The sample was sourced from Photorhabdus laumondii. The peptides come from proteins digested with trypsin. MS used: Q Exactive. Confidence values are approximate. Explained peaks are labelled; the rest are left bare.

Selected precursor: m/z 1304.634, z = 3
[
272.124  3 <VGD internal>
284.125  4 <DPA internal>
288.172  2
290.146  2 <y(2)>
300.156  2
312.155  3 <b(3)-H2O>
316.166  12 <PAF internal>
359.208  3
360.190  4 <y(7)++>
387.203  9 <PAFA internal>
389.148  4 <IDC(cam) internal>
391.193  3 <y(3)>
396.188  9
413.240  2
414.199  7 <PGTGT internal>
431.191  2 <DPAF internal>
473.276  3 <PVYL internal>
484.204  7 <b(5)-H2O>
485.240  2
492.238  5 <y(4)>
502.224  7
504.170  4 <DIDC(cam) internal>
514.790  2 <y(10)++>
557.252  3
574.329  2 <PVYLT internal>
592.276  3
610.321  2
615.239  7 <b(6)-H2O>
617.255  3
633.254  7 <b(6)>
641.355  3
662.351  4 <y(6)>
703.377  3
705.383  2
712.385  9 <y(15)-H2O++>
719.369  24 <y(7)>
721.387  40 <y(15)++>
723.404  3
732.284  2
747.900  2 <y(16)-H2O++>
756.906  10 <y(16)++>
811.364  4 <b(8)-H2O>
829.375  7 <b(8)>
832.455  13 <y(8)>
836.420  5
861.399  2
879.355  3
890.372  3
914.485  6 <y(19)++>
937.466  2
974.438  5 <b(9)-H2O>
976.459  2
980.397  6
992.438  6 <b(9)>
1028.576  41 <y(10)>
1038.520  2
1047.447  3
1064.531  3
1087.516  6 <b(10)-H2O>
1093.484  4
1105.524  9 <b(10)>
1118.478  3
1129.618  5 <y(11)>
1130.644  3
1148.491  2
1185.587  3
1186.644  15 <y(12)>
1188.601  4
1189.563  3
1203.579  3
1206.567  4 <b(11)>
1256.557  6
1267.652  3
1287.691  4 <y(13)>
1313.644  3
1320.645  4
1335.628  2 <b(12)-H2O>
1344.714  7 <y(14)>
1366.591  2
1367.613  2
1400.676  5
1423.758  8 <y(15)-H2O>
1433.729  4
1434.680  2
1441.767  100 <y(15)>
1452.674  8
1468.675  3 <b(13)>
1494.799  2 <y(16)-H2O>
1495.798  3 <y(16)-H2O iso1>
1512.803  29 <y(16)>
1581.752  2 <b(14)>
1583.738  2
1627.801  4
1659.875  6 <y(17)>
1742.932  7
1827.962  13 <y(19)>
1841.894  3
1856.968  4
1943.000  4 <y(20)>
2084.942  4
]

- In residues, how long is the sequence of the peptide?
  37 residues.

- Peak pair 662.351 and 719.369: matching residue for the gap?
  Peak-to-peak difference 57.018; matches glycine (G), residue mass 57.021.

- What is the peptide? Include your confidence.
  ETVGDMPVYLTFDIDC(cam)LDPAFAPGTGTPVIGGLTTDR [very high]

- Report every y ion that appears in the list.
  y2, y3, y4, y6, y7, y8, y10, y11, y12, y13, y14, y15, y16, y17, y19 and y20.

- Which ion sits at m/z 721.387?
  The peak at m/z 721.387 belongs to y(15)++, i.e. the last 15 residues (PGTGTPVIGGLTTDR), charge 2+.

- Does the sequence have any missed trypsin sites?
  Count: 0.

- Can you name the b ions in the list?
  b6, b8, b9, b10, b11, b13 and b14.